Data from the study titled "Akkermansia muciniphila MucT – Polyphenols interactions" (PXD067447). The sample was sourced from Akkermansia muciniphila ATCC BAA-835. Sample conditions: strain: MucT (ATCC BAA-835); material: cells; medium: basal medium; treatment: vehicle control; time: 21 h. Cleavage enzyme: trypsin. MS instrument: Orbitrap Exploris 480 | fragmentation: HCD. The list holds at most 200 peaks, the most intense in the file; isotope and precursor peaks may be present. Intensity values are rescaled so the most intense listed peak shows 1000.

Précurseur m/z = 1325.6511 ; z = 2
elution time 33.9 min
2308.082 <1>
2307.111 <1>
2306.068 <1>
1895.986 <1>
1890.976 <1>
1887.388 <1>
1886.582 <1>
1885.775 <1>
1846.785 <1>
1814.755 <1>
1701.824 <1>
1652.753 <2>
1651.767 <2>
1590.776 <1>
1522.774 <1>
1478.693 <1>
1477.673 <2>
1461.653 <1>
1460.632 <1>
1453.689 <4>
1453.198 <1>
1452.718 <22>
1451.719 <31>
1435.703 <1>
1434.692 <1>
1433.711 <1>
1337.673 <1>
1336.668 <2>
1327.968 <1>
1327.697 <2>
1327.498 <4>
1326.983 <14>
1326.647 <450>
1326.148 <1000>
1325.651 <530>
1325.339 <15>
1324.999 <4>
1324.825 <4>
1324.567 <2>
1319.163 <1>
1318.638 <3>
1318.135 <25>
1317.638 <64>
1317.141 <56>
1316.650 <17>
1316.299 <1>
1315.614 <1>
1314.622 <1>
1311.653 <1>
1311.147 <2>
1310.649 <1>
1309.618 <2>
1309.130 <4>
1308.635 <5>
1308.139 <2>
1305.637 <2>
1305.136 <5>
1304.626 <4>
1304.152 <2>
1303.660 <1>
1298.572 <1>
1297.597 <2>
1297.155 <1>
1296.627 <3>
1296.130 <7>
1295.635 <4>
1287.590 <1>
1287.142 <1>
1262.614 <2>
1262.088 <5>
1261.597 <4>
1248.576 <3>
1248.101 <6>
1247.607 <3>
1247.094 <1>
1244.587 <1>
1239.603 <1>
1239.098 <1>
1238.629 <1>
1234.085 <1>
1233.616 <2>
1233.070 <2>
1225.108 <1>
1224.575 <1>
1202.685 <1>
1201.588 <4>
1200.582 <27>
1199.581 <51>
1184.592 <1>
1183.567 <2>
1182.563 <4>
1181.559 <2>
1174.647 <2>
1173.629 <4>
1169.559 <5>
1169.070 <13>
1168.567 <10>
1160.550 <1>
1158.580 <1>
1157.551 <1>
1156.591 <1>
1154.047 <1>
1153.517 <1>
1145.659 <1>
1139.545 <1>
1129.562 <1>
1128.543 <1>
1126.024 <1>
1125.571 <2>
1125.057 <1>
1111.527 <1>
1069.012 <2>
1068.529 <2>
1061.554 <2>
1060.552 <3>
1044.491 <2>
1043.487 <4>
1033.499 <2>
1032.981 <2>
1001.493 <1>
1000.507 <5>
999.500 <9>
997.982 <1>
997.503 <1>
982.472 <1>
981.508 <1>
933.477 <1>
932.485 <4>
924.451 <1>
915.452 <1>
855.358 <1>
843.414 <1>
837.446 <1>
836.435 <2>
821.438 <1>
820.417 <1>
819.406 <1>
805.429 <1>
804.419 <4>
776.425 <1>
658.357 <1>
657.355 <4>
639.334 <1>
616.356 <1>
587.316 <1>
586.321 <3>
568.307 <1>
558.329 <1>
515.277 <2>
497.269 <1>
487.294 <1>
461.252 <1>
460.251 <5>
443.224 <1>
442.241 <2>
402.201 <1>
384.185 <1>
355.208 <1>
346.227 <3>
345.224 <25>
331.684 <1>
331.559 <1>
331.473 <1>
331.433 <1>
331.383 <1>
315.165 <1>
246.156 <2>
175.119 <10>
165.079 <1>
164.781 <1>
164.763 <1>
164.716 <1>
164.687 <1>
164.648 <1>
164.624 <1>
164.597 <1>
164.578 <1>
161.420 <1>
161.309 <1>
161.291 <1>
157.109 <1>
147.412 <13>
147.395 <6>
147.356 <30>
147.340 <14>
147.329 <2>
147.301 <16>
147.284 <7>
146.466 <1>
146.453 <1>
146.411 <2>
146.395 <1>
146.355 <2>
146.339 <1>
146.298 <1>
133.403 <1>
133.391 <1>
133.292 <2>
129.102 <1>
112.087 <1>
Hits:
#1 KGESLAAFQQIYDAEYGYRDVAR	almost certain
Precursor error: +2.0 ppm | Explained intensity: 90% | Bonds covered: 21 of 22 | Taxon: Akkermansia muciniphila | Measured neutral mass: 2649.288 Da | Order not fixed by the main ion series: G17-Y18
Fragment ions:
112.087,immonium R-NH3
157.109,y1-H2O
175.119,y1
246.156,y2
315.165,b3
345.224,y3
346.227,y3 isotope
384.185,b4-H2O
402.201,b4
442.241,y4-H2O
443.224,y4-NH3
460.251,y4
461.252,y4 isotope
497.269,b5-H2O
515.277,b5
568.307,b6-H2O
586.321,b6
587.316,b11(2+)
616.356,y5
639.334,b7-H2O
657.355,b7
658.357,b7 isotope
776.425,a8
804.419,b8
805.429,b8 isotope
819.406,y7-NH3
836.435,y7
915.452,b9-NH3
932.485,b9
982.472,y8-NH3
999.500,y8
1000.507,y8 isotope
1032.981,y17(2+)
1060.552,b10
1061.554,b10 isotope
1068.529,y18(2+)
1111.527,y9-NH3
1125.057,y19(2+)
1128.543,y9
1156.591,b11-NH3
1168.567,y20(2+)
1169.070,y20(2+) isotope
1173.629,b11
1181.559,y10-H2O
1182.563,y10-NH3
1183.567,y10-NH3 isotope
1199.581,y10
1200.582,y10 isotope
1201.588,y10 2nd isotope
1224.575,y21-NH3(2+)
1233.070,y21(2+)
1261.597,y22(2+)
1262.088,y22(2+) isotope
1297.597,y11-NH3
1314.622,y11
1315.614,y11 isotope
1316.650,precursor-H2O(2+)
1317.141,precursor-NH3(2+)
1317.638,precursor-NH3(2+) isotope
1318.135,precursor-NH3(2+) 2nd isotope
1318.638,precursor-NH3(2+) 3rd isotope
1325.651,precursor(2+)
1326.148,precursor(2+) isotope
1326.647,precursor(2+) 2nd isotope
1336.668,b12
1337.673,b12 isotope
1433.711,b13-H2O
1434.692,b13-NH3
1435.703,b13-NH3 isotope
1451.719,b13
1452.718,b13 isotope
1460.632,y12-NH3
1477.673,y12
1522.774,b14
1590.776,y13
2306.068,b20